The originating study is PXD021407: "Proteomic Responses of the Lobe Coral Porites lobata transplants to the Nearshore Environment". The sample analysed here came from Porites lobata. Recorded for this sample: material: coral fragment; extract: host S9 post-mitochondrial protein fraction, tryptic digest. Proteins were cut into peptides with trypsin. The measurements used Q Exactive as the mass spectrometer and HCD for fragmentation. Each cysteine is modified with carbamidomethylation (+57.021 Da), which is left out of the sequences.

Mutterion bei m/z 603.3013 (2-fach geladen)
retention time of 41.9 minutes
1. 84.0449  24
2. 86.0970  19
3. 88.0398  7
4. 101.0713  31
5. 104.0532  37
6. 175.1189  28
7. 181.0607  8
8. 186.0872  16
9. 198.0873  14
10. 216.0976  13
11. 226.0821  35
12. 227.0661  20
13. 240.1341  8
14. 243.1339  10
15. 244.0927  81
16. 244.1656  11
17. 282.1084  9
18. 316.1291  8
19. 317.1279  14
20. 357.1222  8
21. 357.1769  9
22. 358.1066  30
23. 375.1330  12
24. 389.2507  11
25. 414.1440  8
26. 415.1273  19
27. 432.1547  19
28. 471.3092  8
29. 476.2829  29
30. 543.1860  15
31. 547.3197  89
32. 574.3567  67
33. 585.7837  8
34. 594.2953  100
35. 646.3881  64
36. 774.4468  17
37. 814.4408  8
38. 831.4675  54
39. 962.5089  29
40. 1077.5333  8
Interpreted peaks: 175.1189 y1, 389.2507 y3, 476.2829 y4, 547.3197 y5, 646.3881 y6, 774.4468 y7, 831.4675 y8, 962.5089 y9, 1077.5333 y10, 244.0927 b2, 375.1330 b3, 432.1547 b4, 814.4408 y8-NH3, 226.0821 b2-H2O, 227.0661 b2-NH3, 357.1222 b3-H2O, 358.1066 b3-NH3, 414.1440 b4-H2O, 415.1273 b4-NH3, 543.1860 b5-NH3, 101.0713 a1, 216.0976 a2, 594.2953 parent-H2O²⁺, 186.0872 internal-GQ, 317.1279 internal-MGQ, 84.0449 imm(Q-NH3), 86.0970 imm(L/I), 88.0398 imm(D), 104.0532 imm(M)
Ranked matches:
- QDMGQVASTLR (0.99)
PTMs: none; Chemical formula: C48H84N16O18S; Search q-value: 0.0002; Protein's organism: Porites lobata; Measured neutral mass: 1204.588 Da; Order taken from the database: T9-L10